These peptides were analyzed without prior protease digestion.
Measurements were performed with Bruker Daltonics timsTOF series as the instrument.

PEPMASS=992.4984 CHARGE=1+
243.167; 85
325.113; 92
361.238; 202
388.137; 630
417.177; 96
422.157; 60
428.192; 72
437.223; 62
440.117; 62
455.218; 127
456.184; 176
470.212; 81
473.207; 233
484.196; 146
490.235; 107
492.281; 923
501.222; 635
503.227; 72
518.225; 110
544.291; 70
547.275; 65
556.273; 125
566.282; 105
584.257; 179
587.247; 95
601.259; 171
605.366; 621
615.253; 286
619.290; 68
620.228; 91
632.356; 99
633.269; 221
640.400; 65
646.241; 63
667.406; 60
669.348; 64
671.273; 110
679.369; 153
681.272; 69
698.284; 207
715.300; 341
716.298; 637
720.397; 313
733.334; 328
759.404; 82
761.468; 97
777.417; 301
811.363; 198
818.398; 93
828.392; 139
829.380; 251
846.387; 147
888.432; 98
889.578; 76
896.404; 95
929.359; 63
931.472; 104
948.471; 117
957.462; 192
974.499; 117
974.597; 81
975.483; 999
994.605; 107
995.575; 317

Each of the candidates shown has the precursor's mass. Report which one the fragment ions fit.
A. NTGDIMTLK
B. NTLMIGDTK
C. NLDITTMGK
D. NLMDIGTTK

A, namely NTGDIMTLK. Tally of matched b and y ions: 9 for A, 2 for B, 1 for C and 1 for D.

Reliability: very strong
Fragment assignments:
* 361.238 = y3 +TLK
* 492.281 = y4 +M
* 605.366 = y5 +I
* 720.397 = y6 +D
* 777.417 = y7 +G
* 388.137 = b4
* 501.222 = b5 +I
* 733.334 = b7 +MT
* 846.387 = b8 +L
* 759.404 = y7-18
* 484.196 = b5-17
* 615.253 = b6-17
* 715.300 = b7-18
* 716.298 = b7-17
* 828.392 = b8-18
* 829.380 = b8-17
* 818.398 = a8
* 974.499 = precursor-18
* 975.483 = precursor-17
* 417.177 = int GDIM